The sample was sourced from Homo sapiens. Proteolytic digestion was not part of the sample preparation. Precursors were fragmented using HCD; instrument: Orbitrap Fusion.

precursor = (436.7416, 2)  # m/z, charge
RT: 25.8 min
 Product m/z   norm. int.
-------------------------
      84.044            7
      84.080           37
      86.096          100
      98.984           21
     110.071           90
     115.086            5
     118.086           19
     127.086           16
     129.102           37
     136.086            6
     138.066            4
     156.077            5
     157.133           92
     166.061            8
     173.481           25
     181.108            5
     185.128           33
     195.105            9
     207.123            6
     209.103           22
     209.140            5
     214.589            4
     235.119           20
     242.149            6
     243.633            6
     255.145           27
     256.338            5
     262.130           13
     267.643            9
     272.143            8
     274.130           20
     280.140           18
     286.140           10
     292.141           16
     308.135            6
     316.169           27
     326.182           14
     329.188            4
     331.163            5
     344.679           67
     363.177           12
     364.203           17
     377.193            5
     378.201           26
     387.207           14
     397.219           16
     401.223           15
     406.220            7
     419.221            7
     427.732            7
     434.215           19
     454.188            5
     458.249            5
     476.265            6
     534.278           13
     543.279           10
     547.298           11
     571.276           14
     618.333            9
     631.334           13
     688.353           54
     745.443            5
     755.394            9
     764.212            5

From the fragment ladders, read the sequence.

Since the precursor at m/z 436.7416 has charge 2+, its neutral mass is 871.469 Da.

The y-ion series, read from the C-terminus, with a start of 19.018 (water plus a proton):
y1 118.086: +99.068 = V
y2 255.145: +137.059 = H
y3 326.182: +71.037 = A
y4 397.219: +71.037 = A
y5 534.278: +137.059 = H
y6 631.334: +97.056 = P
y7 688.353: +57.019 = G
What is left from the last y ion to MH+: 184.12 = a gap, perhaps A + L/I

b fragments, read from the N-terminus, starting with one proton (1.007):
b2 185.128: +184.121 = a gap, perhaps A + L/I
b3 242.149: +57.021 = G
b5 476.265: +234.116 = a gap, perhaps A + Y, or F + S, or H + P
b6 547.298: +71.033 = A
b7 618.333: +71.035 = A
b8 755.394: +137.061 = H
Remaining mass between the last b ion and MH+ - H2O: 99.07 = V

The steps fix {184.121}GPHAAHV, where a mass stands for residues that they leave open.

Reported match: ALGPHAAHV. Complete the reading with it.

184.121 Da is AL, whose residues add up to 184.121.
Peptide mass: 871.466 Da (calculated).

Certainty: high, 99%
What each peak is: 86.096 [imm. L/I] | 110.071 [imm. H] | 118.086 [y1] | 157.133 [a2] | 181.108 [internal HA-CO] | 185.128 [b2] | 207.123 [internal PH-CO] | 209.103 [internal HA] | 235.119 [internal PH] | 242.149 [b3] | 255.145 [y2] | 267.643 [y5(2+)] | 280.140 [internal HAA] | 292.141 [internal GPH] | 316.169 [y6(2+)] | 326.182 [y3] | 344.679 [y7(2+)] | 363.177 [internal GPHA] | 377.193 [internal PHAA] | 378.201 [b8(2+)] | 397.219 [y4] | 401.223 [y8(2+)] | 427.732 [precursor-H2O(2+)] | 458.249 [b5-H2O] | 476.265 [b5] | 534.278 [y5] | 547.298 [b6] | 618.333 [b7] | 631.334 [y6] | 688.353 [y7] | 755.394 [b8]